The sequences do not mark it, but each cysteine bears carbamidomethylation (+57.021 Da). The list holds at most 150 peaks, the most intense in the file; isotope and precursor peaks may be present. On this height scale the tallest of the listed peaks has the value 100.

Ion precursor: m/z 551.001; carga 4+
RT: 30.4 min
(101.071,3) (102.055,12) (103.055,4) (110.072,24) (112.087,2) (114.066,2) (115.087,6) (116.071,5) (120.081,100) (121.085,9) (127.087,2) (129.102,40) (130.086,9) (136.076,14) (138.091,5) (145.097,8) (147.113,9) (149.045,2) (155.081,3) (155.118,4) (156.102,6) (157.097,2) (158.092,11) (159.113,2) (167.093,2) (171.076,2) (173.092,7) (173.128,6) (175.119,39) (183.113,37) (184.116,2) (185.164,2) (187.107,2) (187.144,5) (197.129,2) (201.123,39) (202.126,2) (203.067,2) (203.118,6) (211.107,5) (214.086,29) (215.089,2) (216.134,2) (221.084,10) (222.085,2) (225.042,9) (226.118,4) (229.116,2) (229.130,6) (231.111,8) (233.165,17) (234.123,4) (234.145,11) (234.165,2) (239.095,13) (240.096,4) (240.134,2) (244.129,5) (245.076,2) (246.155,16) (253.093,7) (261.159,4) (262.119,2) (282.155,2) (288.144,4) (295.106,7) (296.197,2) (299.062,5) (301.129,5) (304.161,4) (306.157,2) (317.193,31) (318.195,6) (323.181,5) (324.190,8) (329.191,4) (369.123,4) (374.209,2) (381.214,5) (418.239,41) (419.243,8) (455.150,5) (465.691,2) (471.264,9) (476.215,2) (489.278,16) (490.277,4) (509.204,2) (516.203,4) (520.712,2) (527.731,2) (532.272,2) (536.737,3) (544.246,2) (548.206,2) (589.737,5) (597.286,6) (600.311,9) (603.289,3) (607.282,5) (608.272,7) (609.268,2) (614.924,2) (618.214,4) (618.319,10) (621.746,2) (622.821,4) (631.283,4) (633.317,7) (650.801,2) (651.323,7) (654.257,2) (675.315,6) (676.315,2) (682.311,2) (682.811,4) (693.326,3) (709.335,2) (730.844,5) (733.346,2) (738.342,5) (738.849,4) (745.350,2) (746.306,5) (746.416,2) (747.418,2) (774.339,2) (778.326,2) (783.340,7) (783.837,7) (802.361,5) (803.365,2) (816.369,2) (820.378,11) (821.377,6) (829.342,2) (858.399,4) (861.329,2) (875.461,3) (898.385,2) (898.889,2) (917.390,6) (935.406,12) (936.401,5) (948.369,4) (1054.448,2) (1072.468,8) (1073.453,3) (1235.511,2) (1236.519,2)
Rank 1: EVIFM[Oxidation]SDKYHDSDEATAAR (99%)
Molecular formula: C93H141N25O35S
Share of listed intensity explained: 54%
Bond coverage: 12 of 18
From protein: Deoxycytidylate deaminase (DCTD, P32321)
Residues: 124-142
Protein's organism: Homo sapiens
Neutral mass: 2199.975 Da
Residues whose order the peaks leave open: E1-V2, I3-M5, S6-D7, K8-Y9, E14-A15
Ions assigned: a1 102.06, Imm-H 110.07, Imm-R-NH3 112.09, Imm-F 120.08, Imm-F 13C 121.09, Imm-Y 136.08, AT-CO internal 145.10, AT-H2O internal 155.08, y1-NH3 158.09, AT internal 173.09, y1 175.12, a2 201.12, a2 13C 202.13, SD internal 203.07, b2-H2O 211.11, DK-CO internal 216.13, b2 229.12, y2-NH3 229.13, IF-CO internal 233.17, IF-CO internal 13C 234.17, DK internal 244.13, DE internal 245.08, y2 246.16, HD internal 253.09, IF internal 261.16, YH internal 301.13, y3 317.19, y3 13C 318.20, b3-H2O 324.19, y4 418.24, y4 13C 419.24, HDSD internal 455.15, b4-H2O 471.26, y10-H2O(2+) 527.73, y10(2+) 536.74, DKYH internal 544.25, y6-H2O 600.31, y11-H2O(2+) 609.27, y6 618.32, y12(2+) 682.31, y7 733.35, y14-H2O(2+) 774.34, y14(2+) 783.34, y14(2+) 13C 783.84, y8-H2O 802.36, y8-H2O 13C 803.37, y8 820.38, y8 13C 821.38, y9-H2O 917.39, y9 935.41, y9 13C 936.40, y10-H2O 1054.45, y10 1072.47

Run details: Sample: Homo sapiens. Conditions of this sample: strain: HUVEC (primary human umbilical vein endothelial cells); material: endothelial cells; treatment: interleukin 1-beta; extract: cytoplasmic fraction; method: Q Exactive, data-dependent acquisition, label-free. Cleaved with trypsin. The method of fragmentation was HCD.